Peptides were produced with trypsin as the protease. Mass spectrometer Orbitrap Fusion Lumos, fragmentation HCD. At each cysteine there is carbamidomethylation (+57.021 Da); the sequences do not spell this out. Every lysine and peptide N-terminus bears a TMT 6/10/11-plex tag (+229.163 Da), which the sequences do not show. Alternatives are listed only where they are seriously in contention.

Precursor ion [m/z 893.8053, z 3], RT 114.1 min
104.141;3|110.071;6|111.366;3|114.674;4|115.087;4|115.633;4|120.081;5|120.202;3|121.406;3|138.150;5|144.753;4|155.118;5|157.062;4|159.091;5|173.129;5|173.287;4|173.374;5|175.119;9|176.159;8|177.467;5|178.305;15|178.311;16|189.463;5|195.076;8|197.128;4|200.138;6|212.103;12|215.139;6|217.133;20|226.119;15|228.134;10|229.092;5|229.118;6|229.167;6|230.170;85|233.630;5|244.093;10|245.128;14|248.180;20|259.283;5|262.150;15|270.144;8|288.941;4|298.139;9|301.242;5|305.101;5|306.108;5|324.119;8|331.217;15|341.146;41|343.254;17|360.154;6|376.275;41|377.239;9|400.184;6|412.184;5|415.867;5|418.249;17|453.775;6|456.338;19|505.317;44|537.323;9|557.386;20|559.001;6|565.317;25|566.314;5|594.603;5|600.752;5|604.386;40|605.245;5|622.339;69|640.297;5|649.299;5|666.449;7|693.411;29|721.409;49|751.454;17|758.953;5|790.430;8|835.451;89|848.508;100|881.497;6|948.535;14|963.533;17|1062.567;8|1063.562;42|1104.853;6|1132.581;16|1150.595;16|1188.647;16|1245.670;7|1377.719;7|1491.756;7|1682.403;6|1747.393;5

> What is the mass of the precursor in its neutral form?
From (m/z − 1.00728) × 3 we get 2678.394 Da.

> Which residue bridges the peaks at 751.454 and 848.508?
Subtraction gives 97.054, which matches the residue mass of proline (P) (97.053).

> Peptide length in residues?
Its length is 20 residues.

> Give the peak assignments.
376.28 y_1 +K, 505.32 y_2 +E, 604.39 y_3 +V, 751.45 y_4 +F, 848.51 y_5 +P, 963.53 y_6 +D, 1188.65 y_8 +PQ, 331.22 b_1 +T, 418.25 b_2 +S, 565.32 b_3 +F, 622.34 b_4 +G, 721.41 b_5 +V, 835.45 b_6 +N, 948.54 b_7 +I, 1063.56 b_8 +D, 1150.60 b_9 +S, 1377.72 b_11 +LN, 1491.76 b_12 +N, 1132.58 b_9-H2O, 1245.67 b_10-H2O, 537.32 a_3, 693.41 a_5, 200.14 int(NI-CO), 212.10 int(NP), 217.13 int(PF-CO), 226.12 int(PQ), 228.13 int(NI), 229.09 int(NN), 229.12 int(ID), 244.09 int(QD), 245.13 int(PF), 341.15 int(PQD), 360.15 int(DPF), 120.08 imm. F, 230.17 intact tag

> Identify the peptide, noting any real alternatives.
TSFGVNIDSLNNPQDPFVEK (secure, 99%)